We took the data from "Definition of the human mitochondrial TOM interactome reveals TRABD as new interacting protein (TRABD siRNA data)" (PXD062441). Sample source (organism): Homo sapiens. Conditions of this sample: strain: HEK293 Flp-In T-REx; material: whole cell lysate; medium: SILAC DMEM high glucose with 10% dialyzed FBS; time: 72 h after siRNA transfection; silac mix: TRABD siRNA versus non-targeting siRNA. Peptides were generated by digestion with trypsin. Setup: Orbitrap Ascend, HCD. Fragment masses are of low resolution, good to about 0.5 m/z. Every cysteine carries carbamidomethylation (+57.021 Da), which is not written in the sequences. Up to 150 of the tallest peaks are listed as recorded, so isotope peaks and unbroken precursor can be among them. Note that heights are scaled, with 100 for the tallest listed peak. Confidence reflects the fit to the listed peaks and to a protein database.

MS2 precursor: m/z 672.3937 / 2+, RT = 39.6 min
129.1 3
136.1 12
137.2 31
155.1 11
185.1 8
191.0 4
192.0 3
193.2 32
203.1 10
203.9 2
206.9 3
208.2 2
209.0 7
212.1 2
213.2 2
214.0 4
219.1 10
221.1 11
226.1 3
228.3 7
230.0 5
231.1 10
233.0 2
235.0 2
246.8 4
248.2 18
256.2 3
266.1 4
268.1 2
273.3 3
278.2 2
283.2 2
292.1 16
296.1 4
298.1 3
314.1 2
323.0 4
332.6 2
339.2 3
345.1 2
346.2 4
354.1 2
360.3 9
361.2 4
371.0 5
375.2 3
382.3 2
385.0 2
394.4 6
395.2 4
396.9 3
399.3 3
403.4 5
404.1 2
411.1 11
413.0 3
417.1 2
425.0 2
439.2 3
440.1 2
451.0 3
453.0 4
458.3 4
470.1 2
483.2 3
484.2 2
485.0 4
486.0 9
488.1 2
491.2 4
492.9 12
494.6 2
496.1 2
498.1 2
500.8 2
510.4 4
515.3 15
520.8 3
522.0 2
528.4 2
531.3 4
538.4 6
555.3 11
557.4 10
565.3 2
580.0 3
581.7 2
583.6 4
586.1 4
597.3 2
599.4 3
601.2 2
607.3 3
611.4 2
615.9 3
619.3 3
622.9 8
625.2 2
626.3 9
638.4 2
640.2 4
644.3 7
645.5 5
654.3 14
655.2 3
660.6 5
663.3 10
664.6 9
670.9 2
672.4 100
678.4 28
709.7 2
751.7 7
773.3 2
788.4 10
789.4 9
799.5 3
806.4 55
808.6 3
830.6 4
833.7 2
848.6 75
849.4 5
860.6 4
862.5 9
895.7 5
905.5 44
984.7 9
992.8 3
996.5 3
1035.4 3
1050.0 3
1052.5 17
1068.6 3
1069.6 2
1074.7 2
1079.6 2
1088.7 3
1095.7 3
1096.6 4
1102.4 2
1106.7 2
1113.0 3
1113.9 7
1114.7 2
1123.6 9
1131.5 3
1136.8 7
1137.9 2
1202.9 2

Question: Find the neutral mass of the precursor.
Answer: 1342.773 Da [(m/z − 1.00728) × 2].

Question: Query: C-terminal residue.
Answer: It is arginine (R).

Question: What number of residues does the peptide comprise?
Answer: 12 amino acid residues.

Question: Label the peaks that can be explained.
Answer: 185.1 y1 +R(+10) | 664.6 y6 | 751.7 y7 +S | 848.6 y8 +P | 984.7 y9 +K(+8) | 492.9 y9²⁺ | 1113.9 y10 +E | 557.4 y10²⁺ | 622.9 y11²⁺ +M | 231.1 b2 +VM | 360.3 b3 +E | 830.6 y8-H2O | 1095.7 y10-H2O | 203.1 a2 | 862.5 a8 | 849.4 y8 iso1 | 1114.7 y10 iso1

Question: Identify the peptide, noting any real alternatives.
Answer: VMEK(+8)PSPLLVGR(+10) - 0.99

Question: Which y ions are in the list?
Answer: y1, y6, y7, y8, y9, y10 and y11.